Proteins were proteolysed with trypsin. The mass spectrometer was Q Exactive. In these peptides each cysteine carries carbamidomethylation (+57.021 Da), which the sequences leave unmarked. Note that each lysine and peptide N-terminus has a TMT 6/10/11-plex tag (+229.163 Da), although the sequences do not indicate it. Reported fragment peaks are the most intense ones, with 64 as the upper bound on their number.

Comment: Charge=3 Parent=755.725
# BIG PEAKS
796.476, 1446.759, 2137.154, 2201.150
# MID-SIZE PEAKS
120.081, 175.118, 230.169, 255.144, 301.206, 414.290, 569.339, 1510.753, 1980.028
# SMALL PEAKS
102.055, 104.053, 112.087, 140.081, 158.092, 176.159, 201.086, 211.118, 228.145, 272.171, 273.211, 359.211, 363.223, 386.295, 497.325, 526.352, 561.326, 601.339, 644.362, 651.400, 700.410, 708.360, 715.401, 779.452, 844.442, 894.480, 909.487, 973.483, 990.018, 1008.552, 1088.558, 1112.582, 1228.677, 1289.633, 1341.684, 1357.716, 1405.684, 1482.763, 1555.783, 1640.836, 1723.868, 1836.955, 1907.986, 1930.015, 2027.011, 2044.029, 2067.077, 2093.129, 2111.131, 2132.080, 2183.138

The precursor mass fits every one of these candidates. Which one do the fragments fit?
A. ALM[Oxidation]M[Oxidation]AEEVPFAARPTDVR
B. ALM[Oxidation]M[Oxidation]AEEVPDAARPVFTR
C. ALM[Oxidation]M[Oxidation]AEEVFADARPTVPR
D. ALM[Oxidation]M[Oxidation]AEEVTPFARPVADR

C, which is ALM[Oxidation]M[Oxidation]AEEVFADARPTVPR. b and y ions with a match: 7 for A, 7 for B, 11 for C and 7 for D.

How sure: very high, 99%
Peak labels: 796.476 [y7]; 569.339 [y5]; 175.118 [y1]; 230.169 [tag ion]; 301.206 [b1]; 255.144 [y2-NH3]; 120.081 [immonium F]; 414.290 [b2]; 272.171 [y2]; 1228.677 [y11]; 273.211 [a1]; 973.483 [b7-CH4SO]; 1112.582 [y10-NH3]; 386.295 [a2]; 102.055 [immonium E]; 497.325 [b3-CH4SO]; 894.480 [y8-NH3]; 708.360 [b4]; 112.087 [immonium R-NH3]; 779.452 [y7-NH3]; 844.442 [b6-CH4SO]; 1357.716 [y12]; 561.326 [b3]; 158.092 [y1-NH3]; 1640.836 [y15-CH4SO]; 1405.684 [b11-CH4SO]; 644.362 [b4-CH4SO]; 363.223 [y6(2+)]; 104.053 [immonium M]; 715.401 [b5-CH4SO]